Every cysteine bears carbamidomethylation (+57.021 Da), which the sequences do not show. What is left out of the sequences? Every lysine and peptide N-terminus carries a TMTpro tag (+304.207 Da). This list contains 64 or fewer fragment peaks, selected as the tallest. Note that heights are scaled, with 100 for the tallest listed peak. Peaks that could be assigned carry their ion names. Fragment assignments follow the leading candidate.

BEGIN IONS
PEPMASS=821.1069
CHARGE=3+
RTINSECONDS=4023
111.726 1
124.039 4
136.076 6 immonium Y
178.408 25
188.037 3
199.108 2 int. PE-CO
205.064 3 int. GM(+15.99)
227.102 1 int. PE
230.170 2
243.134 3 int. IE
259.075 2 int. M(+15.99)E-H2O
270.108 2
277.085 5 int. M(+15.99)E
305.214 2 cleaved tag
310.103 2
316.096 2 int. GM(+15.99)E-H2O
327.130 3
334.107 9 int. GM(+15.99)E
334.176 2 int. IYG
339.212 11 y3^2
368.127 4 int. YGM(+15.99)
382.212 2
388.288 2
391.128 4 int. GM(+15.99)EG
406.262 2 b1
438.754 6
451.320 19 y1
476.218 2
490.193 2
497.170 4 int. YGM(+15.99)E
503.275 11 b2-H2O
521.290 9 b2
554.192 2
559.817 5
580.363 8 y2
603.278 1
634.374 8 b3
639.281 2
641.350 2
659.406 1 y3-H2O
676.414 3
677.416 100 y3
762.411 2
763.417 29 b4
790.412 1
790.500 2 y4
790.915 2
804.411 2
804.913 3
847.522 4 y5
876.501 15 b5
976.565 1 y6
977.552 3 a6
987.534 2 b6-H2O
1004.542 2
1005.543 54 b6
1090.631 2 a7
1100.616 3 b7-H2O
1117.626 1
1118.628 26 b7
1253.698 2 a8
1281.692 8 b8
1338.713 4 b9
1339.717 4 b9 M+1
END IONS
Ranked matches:
1. TDIELEIYGM(+15.99)EGIPEK, 99%
Theoretical neutral mass: 2460.2955 Da; Matched intensity: 82%; Bond coverage: 15 of 15; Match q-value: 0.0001; Protein match: BUB3-interacting and GLEBS motif-containing protein ZNF207 (ZNF207, O43670); Organism: Homo sapiens; Neutral mass: 2460.299 Da; Order taken from the database: none

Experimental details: Source species: Homo sapiens. Protein cleavage by trypsin. Which instrument and fragmentation? Orbitrap Fusion Lumos and HCD.